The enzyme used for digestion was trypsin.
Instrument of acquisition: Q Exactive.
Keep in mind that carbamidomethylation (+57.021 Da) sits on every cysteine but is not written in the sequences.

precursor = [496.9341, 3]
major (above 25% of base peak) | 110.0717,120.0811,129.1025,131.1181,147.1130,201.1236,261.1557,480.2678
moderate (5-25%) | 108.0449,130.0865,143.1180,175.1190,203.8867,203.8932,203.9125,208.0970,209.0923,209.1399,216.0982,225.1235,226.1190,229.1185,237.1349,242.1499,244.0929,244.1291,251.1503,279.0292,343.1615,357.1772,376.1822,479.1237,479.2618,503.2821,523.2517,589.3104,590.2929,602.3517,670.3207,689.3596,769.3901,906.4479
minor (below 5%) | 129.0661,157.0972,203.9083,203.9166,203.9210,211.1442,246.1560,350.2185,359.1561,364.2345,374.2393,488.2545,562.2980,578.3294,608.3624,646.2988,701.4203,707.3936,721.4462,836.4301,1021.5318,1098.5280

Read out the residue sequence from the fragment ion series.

Precursor m/z = 496.9341, charge = 3+, neutral mass = 1487.780 Da.

y-ion ladder, read starting at the C-terminus, from H2O plus a proton (19.018):
y1 147.1130: +128.0952 = K
y2 261.1557: +114.0427 = N
y3 376.1822: +115.0265 = D
y4 523.2517: +147.0695 = F
y5 670.3207: +147.0690 = F
y6 769.3901: +99.0694 = V
y7 906.4479: +137.0578 = H
Remaining mass between the last y ion and MH+: 582.34 = an unread stretch

b series, read from the N-terminus, starting from a proton (1.007):
b2 242.1499: +241.1426 = possibly L/I + Q (order not shown)
b3 357.1772: +115.0273 = D

Across the two ladders, b 357.1772 to the complement of y 906.4479: 226.17 = maybe L/I + L/I

Putting the steps together: [241.1426]D[226.17]HVFFDNK. This is not a full sequence.

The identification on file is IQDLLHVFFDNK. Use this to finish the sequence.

Gap 241.1426 -> IQ (241.143)
Gap 226.17 -> LL (226.168)
The whole peptide comes to 1487.777 Da, against 1487.780 measured.

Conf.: 99%
Peak identities:
110.0717 → H immonium
120.0811 → F immonium
129.1025 → y1-H2O
130.0865 → y1-NH3
147.1130 → y1
225.1235 → b2-NH3
242.1499 → b2
244.1291 → y2-NH3
261.1557 → y2
350.2185 → internal LHV
357.1772 → b3
359.1561 → y3-NH3
364.2345 → internal LLH
376.1822 → y3
479.2618 → internal DLLH
523.2517 → y4
670.3207 → y5
769.3901 → y6
906.4479 → y7